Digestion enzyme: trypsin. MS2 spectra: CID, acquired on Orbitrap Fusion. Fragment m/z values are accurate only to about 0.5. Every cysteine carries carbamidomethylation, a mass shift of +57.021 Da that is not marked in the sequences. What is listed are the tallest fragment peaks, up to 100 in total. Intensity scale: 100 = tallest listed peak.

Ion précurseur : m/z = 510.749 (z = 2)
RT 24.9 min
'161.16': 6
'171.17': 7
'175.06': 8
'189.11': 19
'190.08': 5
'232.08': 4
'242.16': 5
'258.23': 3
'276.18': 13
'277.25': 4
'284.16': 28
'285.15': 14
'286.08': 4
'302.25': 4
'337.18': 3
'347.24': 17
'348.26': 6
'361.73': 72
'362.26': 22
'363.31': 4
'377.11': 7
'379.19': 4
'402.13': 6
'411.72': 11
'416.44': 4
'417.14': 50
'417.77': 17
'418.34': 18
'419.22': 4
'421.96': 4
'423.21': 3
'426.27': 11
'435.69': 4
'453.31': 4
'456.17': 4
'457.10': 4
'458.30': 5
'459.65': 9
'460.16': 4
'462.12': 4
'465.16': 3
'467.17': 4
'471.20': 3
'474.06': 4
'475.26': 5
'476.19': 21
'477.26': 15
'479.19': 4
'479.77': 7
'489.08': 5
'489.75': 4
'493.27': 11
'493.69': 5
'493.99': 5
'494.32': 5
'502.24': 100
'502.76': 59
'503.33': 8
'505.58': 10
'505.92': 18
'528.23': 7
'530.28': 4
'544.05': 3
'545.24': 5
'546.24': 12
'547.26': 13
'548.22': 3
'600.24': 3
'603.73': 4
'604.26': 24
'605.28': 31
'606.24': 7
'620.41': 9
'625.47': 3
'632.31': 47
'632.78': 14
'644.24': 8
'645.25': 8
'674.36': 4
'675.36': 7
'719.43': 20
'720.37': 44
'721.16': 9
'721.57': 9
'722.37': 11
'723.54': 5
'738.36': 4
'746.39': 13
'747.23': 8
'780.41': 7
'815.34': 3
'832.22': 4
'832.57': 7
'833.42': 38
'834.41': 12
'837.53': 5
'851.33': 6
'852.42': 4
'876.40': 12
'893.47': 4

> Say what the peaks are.
175.06 -> y1 +R; 276.18 -> y2 +T; 347.24 -> y3 +A; 476.19 -> y4 +E; 547.26 -> y5 +A; 604.26 -> y6 +G; 719.43 -> y7 +D; 189.11 -> b2 +ST; 302.25 -> b3 +L; 417.14 -> b4 +D; 545.24 -> b6 +GA; 674.36 -> b7 +E; 530.28 -> y5-NH3; 815.34 -> y8-NH3; 284.16 -> b3-H2O; 456.17 -> b5-H2O; 161.16 -> a2; 548.22 -> y5 iso1

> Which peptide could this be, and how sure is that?
STLDGAEATR, probability 99%

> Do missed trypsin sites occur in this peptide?
The peptide contains none.